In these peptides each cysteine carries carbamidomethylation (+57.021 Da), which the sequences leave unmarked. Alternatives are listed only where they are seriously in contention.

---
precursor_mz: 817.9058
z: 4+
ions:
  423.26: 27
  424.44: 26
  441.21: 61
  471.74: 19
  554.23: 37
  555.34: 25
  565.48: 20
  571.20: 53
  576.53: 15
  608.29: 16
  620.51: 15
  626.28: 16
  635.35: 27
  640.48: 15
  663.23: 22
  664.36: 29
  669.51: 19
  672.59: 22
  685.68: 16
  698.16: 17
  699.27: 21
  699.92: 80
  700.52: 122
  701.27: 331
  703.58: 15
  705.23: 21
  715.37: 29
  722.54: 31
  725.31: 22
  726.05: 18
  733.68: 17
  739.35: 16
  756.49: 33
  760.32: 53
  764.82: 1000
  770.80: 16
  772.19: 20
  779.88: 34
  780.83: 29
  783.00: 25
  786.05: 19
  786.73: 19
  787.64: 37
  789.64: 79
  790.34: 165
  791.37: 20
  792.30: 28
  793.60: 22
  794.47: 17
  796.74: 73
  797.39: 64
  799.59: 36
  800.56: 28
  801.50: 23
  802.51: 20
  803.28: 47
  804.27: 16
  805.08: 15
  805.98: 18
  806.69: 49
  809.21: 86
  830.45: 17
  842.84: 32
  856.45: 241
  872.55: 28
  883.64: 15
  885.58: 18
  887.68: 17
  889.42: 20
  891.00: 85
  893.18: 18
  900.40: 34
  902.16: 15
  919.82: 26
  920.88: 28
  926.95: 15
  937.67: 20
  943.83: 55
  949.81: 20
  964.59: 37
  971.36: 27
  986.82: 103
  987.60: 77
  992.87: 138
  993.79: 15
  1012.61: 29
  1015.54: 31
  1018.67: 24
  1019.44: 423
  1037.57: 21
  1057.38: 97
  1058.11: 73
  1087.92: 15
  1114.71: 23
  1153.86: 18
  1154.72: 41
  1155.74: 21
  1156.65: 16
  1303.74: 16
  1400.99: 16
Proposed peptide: (+42.01)-ATPEASGSGEKVEGSEPSVTYYRLEEVAKR (0.98)
Modifications: acetylation on the N-terminus | Error: +1.4 ppm | Taxon: Mus musculus
Ions assigned:
m/z 856.45: y14 2+
m/z 992.87: y17 2+
m/z 891.00: y24 3+
m/z 986.82: y27 3+
m/z 441.21: b4
m/z 779.88: b16 2+
m/z 809.21: b23 3+
m/z 725.31: b8-H2O
m/z 1057.38: b11 or y18 2+

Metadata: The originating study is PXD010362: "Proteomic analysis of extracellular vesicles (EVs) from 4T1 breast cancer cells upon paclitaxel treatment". Taxonomy: Mus musculus. The study asks how chemotherapy changes the protein cargo of extracellular vesicles released by mouse 4T1 breast cancer cells. Cells were treated for 72 h with paclitaxel or its vehicle, cremophor, and EVs were isolated by ultracentrifugation for proteomics. Two acquisition batches each hold paired paclitaxel and vehicle samples. The sample: strain: 4T1; material: extracellular vesicles; treatment: vehicle (cremophor); time: 72 h; medium: EV-depleted medium with 5% FBS. Mass spectrometer used: LTQ Orbitrap Elite. Fragment tolerance: 0.5 m/z.